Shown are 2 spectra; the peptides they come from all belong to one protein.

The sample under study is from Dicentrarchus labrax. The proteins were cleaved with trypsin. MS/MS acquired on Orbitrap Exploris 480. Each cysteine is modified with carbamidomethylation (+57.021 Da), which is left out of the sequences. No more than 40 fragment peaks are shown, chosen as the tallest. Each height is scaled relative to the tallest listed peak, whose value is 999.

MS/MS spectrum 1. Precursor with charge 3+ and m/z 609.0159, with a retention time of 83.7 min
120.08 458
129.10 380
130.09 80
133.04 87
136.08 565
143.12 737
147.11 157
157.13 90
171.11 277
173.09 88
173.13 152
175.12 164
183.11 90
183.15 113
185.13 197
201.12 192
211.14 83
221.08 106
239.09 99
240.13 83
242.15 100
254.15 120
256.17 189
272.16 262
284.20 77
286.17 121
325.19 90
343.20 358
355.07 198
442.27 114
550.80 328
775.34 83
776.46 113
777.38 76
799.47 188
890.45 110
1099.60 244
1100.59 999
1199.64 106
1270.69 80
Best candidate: GIISALAVPLLEEEKN[+0.9840]K, good, 95%
Labelled peaks:
| m/z | ion |
|---|---|
| 1100.59 | y9 |
| 143.12 | a2 |
| 129.10 | y1-18 |
| 343.20 | int SALA |
| 550.80 | y9^2+ |
| 171.11 | b2 |
| 272.16 | int ISA |
| 256.17 | int ALA |
| 147.11 | y1 |
| 254.15 | int ISA-18 |
| 442.27 | b5 |
| 890.45 | y7 |
| 1199.64 | y10 |
| 1270.69 | y11 |
| 130.09 | y1-17 |
| 284.20 | b3 |

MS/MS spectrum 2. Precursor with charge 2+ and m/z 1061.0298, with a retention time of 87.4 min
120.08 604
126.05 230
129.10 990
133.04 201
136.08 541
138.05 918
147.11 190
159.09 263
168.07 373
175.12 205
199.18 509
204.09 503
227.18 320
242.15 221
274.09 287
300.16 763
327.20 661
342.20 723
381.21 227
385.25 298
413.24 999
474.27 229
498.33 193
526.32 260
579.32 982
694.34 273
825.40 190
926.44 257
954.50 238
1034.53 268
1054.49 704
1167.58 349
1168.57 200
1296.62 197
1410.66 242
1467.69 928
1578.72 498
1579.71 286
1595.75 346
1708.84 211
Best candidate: ILDALQGNEIGATMDPTKFS, firm, 99%
Labelled peaks:
| m/z | ion |
|---|---|
| 413.24 | b4 |
| 579.32 | y5 |
| 1467.69 | y14 |
| 300.16 | int LDA |
| 342.20 | b3 |
| 1054.49 | y10 |
| 327.20 | int PTK |
| 120.08 | immonium F |
| 199.18 | a2 |
| 1578.72 | y15-17 |
| 1167.58 | y11 |
| 1595.75 | y15 |
| 227.18 | b2 |
| 385.25 | a4 |
| 694.34 | y6 |
| 526.32 | b5 |
| 926.44 | y8 |
| 1410.66 | y13 |
| 954.50 | b9 |
| 474.27 | int PTKF |
| 381.21 | y3 |
| 242.15 | int LQ |
| 1708.84 | y16 |
| 1296.62 | y12 |

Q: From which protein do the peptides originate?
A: Vitellogenin domain-containing protein (apobb.1, A0A8C4GX89).